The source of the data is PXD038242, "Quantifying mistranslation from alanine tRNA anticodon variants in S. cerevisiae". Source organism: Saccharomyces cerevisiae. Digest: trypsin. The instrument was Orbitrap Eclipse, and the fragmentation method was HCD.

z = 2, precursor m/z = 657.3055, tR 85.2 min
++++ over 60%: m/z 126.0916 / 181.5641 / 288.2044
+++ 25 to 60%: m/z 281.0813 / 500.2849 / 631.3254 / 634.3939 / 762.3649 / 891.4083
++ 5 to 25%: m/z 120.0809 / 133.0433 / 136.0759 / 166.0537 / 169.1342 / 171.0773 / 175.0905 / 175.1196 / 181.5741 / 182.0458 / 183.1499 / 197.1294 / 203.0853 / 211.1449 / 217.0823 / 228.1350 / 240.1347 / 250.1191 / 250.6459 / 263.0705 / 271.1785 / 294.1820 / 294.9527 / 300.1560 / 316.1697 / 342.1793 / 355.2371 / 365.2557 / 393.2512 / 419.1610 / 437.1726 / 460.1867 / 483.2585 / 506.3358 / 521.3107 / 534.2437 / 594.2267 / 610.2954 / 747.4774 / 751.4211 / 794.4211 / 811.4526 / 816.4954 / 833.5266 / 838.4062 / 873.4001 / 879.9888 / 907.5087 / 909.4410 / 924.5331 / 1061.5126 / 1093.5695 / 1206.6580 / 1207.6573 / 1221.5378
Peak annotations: 166.0537 = y1 +M[+15.9949]; 281.0813 = y2 +D; 437.1726 = y4 +GV; 203.0853 = b2 +MA; 316.1697 = b3 +L; 631.3254 = b6 +LAM; 217.0823 = y2-CH4SO; 263.0705 = y2-H2O; 419.1610 = y4-H2O; 175.0905 = a2
Interpretation: MALLAMVM[+15.9949]GVDM[+15.9949]
ID confidence: 90%
Lower-ranked matches: MALLAM[+15.9949]VMGVDM[+15.9949] (10%)
The site of the modification is ambiguous.
Backbone bonds with an ion: 6 of 11 | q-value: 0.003 | From protein: Multifunctional protein URA2 (URA2, P07259) | Measured neutral mass: 1312.596 Da